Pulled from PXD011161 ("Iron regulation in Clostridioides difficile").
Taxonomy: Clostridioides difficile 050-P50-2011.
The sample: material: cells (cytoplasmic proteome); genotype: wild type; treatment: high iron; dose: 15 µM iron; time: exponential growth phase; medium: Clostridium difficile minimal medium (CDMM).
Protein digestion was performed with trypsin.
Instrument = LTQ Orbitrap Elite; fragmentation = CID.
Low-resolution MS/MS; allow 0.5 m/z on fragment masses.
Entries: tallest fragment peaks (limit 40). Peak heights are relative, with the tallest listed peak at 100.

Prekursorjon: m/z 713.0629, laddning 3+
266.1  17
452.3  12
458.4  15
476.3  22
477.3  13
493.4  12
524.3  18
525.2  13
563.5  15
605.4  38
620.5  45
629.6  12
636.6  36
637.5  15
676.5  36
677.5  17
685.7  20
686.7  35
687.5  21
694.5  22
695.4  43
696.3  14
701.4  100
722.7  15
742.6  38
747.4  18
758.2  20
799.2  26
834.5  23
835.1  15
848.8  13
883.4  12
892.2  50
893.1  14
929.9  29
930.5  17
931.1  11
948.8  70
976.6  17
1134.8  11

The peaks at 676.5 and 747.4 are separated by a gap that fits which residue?
Gap: 70.9 | Match: alanine (A) | Residue mass: 71.0

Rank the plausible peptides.
QLLDALLVHSANDAAFVLAR
Confidence: 99%

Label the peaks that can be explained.
452.3 b4-H2O, 458.4 y4, 524.3 y10(2+) or b5-NH3, 605.4 y5, 629.6 b12-H2O(2+), 636.6 y12(2+), 676.5 y6, 677.5 y6 13C, 685.7 y13(2+), 722.7 b14-H2O(2+), 742.6 y14(2+), 747.4 y7, 758.2 b15-H2O(2+), 799.2 y15(2+), 834.5 y16(2+), 892.2 y17(2+), 948.8 y18(2+), 976.6 y9, 1134.8 y11

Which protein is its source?
serine-type D-Ala-D-Ala carboxypeptidase (KRQ00_000908, A0A9P3WQH4), residues 108 to 127; the same sequence is also encoded elsewhere (other genes: 2).

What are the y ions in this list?
y4, y5, y6, y7, y9, y11, y12, y13, y14, y15, y16, y17 and y18.